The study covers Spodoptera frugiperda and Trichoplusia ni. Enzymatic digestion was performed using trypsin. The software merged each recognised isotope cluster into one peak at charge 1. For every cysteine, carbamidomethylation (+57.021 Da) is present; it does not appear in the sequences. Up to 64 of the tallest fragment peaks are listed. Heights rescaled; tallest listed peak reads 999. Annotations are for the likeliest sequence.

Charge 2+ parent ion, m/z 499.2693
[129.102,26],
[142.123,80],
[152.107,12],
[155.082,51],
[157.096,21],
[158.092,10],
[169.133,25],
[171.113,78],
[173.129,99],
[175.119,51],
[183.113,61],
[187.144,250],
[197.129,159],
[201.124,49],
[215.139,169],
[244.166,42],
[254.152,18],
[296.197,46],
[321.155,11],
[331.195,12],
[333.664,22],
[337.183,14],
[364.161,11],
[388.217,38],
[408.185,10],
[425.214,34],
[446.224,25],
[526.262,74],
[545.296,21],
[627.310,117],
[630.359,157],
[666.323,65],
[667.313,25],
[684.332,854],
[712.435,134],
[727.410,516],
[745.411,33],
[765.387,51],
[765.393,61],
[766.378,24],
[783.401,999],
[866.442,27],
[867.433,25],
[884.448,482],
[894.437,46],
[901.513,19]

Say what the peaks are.
m/z 129.102: VG-CO internal
m/z 157.096: VG internal
m/z 158.092: y1-NH3
m/z 173.129: TV-CO internal
m/z 175.119: y1
m/z 183.113: TV-H2O internal
m/z 187.144: a2
m/z 197.129: b2-H2O
m/z 201.124: TV internal
m/z 215.139: b2
m/z 296.197: b3-H2O
m/z 321.155: y2-NH3
m/z 333.664: y6-H2O^2+
m/z 408.185: y3-NH3
m/z 425.214: y3
m/z 526.262: y4
m/z 627.310: y5
m/z 666.323: y6-H2O
m/z 684.332: y6
m/z 765.387: y7-H2O
m/z 766.378: y7-NH3
m/z 783.401: y7
m/z 866.442: y8-H2O
m/z 884.448: y8

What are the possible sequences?
  ITVGTTSYR (prob. 0.99)

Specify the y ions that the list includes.
y1, y3, y4, y5, y6, y7 and y8.